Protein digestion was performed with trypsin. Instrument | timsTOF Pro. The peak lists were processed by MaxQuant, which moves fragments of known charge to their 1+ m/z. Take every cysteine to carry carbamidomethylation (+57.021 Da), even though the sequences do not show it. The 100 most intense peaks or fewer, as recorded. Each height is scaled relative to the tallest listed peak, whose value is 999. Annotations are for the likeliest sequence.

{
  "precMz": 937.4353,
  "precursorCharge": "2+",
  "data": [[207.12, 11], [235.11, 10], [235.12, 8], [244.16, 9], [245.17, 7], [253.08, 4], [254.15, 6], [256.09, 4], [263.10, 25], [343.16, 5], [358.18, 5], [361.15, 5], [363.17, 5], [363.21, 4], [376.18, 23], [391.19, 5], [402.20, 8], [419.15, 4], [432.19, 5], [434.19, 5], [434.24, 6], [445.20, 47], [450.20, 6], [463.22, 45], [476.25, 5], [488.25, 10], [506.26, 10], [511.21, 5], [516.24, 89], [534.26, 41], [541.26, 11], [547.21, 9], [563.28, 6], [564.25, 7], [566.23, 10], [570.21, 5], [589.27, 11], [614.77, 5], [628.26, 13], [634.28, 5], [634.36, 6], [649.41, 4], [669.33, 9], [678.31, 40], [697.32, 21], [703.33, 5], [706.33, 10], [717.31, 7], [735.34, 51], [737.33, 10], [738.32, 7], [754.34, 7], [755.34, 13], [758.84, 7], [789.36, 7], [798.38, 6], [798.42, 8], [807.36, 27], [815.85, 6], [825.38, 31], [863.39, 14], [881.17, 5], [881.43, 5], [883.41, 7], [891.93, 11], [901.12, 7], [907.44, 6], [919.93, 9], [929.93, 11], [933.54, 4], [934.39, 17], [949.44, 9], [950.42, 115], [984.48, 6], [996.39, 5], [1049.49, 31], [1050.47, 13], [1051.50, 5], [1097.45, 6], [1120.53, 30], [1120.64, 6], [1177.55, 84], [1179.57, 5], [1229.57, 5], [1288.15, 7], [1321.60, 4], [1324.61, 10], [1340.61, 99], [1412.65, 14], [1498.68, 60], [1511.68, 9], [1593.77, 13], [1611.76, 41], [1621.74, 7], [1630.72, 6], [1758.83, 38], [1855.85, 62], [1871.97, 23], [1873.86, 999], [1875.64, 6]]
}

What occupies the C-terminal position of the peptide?
Lysine, symbol K.

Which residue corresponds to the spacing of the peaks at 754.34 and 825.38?
They sit 71.04 apart, and that matches alanine (A) (residue mass 71.04).

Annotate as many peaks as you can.
244.16  y2 +PK
541.26  y4 +CH
678.31  y5 +H
735.34  y6 +G
863.39  y7 +Q
950.42  y8 +S
1049.49  y9 +V
1120.53  y10 +A
1177.55  y11 +G
1340.61  y12 +Y
706.33  y13^2 +A
1498.68  y14 +S
1611.76  y15 +L
1758.83  y16 +F
263.10  b2 +DF
376.18  b3 +L
463.22  b4 +S
534.26  b5 +A
697.32  b6 +Y
754.34  b7 +G
825.38  b8 +A
1630.72  b15
815.85  b15^2
358.18  b3-18
445.20  b4-18
516.24  b5-18
807.36  b8-18
738.32  b14-18^2
235.11  a2
506.26  a5
669.33  a6
1873.86  parent
363.17  int. AYGA

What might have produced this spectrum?
DFLSAYGAVSQGHCHPK
Match confidence: 99%